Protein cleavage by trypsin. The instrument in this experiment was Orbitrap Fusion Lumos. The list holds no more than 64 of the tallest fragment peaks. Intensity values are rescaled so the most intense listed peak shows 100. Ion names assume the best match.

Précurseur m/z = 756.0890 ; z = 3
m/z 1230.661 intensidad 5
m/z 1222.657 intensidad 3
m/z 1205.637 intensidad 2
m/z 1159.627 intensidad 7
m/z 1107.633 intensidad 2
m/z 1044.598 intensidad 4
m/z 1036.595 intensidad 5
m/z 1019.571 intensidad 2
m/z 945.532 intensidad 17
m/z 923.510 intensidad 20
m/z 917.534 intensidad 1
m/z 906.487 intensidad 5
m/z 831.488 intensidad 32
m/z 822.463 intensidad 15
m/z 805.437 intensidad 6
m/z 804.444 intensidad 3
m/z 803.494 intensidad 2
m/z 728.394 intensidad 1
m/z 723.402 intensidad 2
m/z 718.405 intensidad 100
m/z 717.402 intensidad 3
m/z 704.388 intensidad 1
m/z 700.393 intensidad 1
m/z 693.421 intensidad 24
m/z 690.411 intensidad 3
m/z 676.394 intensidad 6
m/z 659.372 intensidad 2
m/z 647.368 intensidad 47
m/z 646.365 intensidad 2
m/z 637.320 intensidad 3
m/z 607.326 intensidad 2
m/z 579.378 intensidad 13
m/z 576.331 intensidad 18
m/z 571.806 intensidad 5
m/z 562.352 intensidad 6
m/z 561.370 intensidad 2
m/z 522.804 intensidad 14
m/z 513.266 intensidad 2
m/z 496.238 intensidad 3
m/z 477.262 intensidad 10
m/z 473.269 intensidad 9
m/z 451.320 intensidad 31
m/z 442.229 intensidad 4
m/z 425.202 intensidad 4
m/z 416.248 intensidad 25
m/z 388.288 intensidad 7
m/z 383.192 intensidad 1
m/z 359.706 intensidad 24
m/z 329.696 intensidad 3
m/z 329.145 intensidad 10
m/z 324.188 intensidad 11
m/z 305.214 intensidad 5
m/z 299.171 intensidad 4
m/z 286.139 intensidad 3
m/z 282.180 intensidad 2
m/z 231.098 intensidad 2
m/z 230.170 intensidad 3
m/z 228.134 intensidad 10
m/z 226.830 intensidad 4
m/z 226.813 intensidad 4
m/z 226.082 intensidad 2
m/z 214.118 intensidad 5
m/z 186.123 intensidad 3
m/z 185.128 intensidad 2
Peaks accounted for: 451.320: y1; 579.378: y2; 693.421: y3; 822.463: y4; 923.510: y5; 1036.595: y6; 1107.633: y7; 1222.657: y8; 477.262: b2; 576.331: b3; 647.368: b4; 718.405: b5; 831.488: b6; 945.532: b7; 1044.598: b8; 1159.627: b9; 1230.661: b10; 561.370: y2-H2O; 562.352: y2-NH3; 676.394: y3-NH3; 805.437: y4-NH3; 906.487: y5-NH3; 1019.571: y6-NH3; 1205.637: y8-NH3; 700.393: b5-H2O; 690.411: a5; 803.494: a6; 917.534: a7; 185.128: internal AL; 186.123: internal NV-CO; 214.118: internal NV; 228.134: internal LN; 231.098: internal TE; 286.139: internal DVA; 299.171: internal ALN; 329.145: internal NVD; 442.229: internal LNVD; 305.214: cleaved tag
Likeliest peptide: (tmtpro)-GDVAALNVDALTENQK(tmtpro) (almost certain)
PTMs: a TMTpro tag on the N-terminus and a TMTpro tag on K16
Elemental formula: C85[13C]14H166N22[15N]4O33
Matched intensity: 75%
Backbone bonds with an ion: 14 of 15
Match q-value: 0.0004